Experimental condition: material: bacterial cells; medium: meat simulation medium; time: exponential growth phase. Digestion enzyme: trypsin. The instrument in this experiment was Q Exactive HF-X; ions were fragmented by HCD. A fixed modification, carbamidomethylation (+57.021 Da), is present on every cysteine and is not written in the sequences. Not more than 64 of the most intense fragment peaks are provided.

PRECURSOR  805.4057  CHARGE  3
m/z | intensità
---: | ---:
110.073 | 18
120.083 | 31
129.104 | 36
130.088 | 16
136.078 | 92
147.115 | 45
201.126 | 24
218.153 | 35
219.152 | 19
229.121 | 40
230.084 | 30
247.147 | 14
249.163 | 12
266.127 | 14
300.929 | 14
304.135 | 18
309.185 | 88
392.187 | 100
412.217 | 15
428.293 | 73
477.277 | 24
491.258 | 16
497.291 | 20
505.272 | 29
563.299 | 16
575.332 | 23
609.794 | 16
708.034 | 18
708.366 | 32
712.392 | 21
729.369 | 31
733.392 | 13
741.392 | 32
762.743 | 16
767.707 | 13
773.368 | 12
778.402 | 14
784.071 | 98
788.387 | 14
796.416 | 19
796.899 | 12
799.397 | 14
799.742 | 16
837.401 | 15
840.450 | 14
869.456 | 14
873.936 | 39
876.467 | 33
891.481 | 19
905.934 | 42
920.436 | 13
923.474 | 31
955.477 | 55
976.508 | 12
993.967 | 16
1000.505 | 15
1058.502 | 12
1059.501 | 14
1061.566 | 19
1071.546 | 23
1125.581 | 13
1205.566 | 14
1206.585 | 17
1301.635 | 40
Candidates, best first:
1. IDYIVHQMAM[+15.9949]AGLDQHM[+15.9949]PLAK	99%
Mods: oxidation on M10 and oxidation on M17
Mass error: +14.9 ppm
Matched intensity: 64%
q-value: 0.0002
Source protein: Aldehyde-alcohol dehydrogenase (adhE, A0AAW9JXB7)
Location: 44-64
Precursor neutral mass: 2413.195 Da
Order not fixed by the main ion series: G12-L13, P18-L19
Fragment annotation:
| m/z | ion |
|---|---|
| 147.12 | y1 |
| 218.15 | y2 |
| 428.29 | y4 |
| 575.33 | y5 |
| 712.39 | y6 |
| 840.45 | y7 |
| 955.48 | y8 |
| 1125.58 | y10 |
| 563.30 | y10^2 |
| 773.37 | y14^2 |
| 837.40 | y15^2 |
| 905.93 | y16^2 |
| 729.37 | y19^3 |
| 767.71 | y20^3 |
| 229.12 | b2 |
| 392.19 | b3 |
| 505.27 | b4 |
| 869.46 | b7 |
| 1000.51 | b8 |
| 1071.55 | b9 |
| 609.79 | b10^2 |
| 920.44 | b16^2 |
| 993.97 | b17^2 |
| 129.10 | y1-H2O |
| 130.09 | y1-NH3 |
| 412.22 | y7-NH3^2 |
| 891.48 | y8-CH4SO |
| 873.94 | y16-CH4SO^2 |
| 201.13 | a2 |
| 477.28 | a4 |
| 784.07 | precursor-CH4SO^3 |
| 799.40 | precursor-H2O^3 |
| 266.13 | int HQ |
| 491.26 | int DYIV |
| 110.07 | Imm-H |
| 136.08 | Imm-Y |